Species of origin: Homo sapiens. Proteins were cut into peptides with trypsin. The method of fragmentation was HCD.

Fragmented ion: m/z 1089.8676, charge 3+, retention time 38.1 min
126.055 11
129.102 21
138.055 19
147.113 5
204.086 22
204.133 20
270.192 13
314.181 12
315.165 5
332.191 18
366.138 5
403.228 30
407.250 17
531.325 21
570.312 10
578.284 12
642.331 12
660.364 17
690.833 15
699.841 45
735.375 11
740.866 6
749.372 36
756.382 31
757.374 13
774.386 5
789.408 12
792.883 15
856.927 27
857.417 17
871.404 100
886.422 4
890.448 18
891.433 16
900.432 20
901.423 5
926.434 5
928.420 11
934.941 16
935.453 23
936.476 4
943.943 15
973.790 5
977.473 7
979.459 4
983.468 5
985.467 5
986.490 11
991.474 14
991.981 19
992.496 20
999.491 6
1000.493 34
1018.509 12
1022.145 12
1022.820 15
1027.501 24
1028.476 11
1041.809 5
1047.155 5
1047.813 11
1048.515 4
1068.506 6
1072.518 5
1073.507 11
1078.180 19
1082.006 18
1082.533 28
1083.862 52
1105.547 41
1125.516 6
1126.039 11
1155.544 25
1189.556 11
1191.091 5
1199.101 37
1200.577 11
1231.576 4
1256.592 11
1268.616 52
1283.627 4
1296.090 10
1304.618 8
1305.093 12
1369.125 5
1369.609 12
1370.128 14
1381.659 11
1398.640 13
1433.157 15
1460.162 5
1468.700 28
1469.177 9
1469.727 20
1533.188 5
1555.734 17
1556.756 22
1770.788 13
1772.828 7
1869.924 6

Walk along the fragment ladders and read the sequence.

The 3+ precursor at m/z 1089.8676 corresponds to a neutral mass of 3266.581 Da.

y series, C-terminal residue first, counted from water plus a proton (19.018):
y1 147.113: +128.095 = K
y2 204.133: +57.020 = G
y3 332.191: +128.058 = Q
y4 403.228: +71.037 = A
y5 531.325: +128.097 = K
y6 660.364: +129.039 = E
y7 789.408: +129.044 = E
y8 890.448: +101.040 = T
y9 1018.509: +128.061 = Q
y10 1105.547: +87.038 = S
y11 1268.616: +163.069 = Y
y ion 1869.924: +601.308 = a stretch that the mass alone does not identify
Subtracting the last y ion from MH+: 1397.66 = a stretch that the mass alone does not identify

b series, read from the N-terminus, beginning at a proton (1.007):
b2 270.192: +269.185 = a gap consistent with L/I + R
b3 407.250: +137.058 = H
b4 570.312: +163.062 = Y
b ion 756.382: +186.070 = a gap consistent with W, or A + D, or E + G
b ion 871.404: +115.022 = maybe D
b ion 928.420: +57.016 = G
b ion 1027.501: +99.081 = V
b ion 1155.544: +128.043 = Q
b ion 1283.627: +128.083 = K

Between the cleavages of b 1283.627 and y 1869.924, by the precursor mass: 115.04 = D

Partial sequence: <gap 269.185>HY<gap 186.070><gap 115.022>GVQKD<gap 601.308>YSQTEEKAQGK.

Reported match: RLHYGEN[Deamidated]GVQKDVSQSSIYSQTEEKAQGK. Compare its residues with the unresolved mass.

The gap of 269.185 is RL, calculated 269.185.
The gap of 186.070 is GE, calculated 186.064.
The gap of 115.022 is N[Deamidated], calculated 115.027.
The gap of 601.308 is VSQSSI, calculated 601.307.
Its calculated mass is 3266.580 Da, and the precursor gives 3266.581.

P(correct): 99%
Annotated peaks: y1-H2O (129.102), y1 (147.113), y2 (204.133), b2 (270.192), y3-H2O (314.181), y3-NH3 (315.165), y3 (332.191), y4 (403.228), b3 (407.250), y5 (531.325), b4 (570.312), b10(2+) (578.284), b11(2+) (642.331), y6 (660.364), b12-H2O(2+) (690.833), b12(2+) (699.841), b13-NH3(2+) (740.866), b13(2+) (749.372), b6 (756.382), y7 (789.408), b14(2+) (792.883), b15(2+) (856.927), b7 (871.404), y8 (890.448), b16-H2O(2+) (891.433), b16(2+) (900.432), b8 (928.420), b17-H2O(2+) (934.941), y17(2+) (935.453), b17(2+) (943.943), b18-H2O(2+) (991.474), b18-NH3(2+) (991.981), a9 (999.491), b18(2+) (1000.493), y9 (1018.509), b9 (1027.501), y19-NH3(2+) (1048.515), b19-NH3(2+) (1073.507), b19(2+) (1082.006), p-H2O(3+) (1083.862), y10 (1105.547), b10 (1155.544), b21(2+) (1189.556), y22(2+) (1199.101), b22-NH3(2+) (1231.576), y23(2+) (1256.592), y11 (1268.616), b11 (1283.627), b23-NH3(2+) (1296.090), b23(2+) (1304.618), b24(2+) (1369.125), b12-NH3 (1381.659), b26-NH3(2+) (1460.162), y13 (1468.700), y14 (1555.734), y17 (1869.924)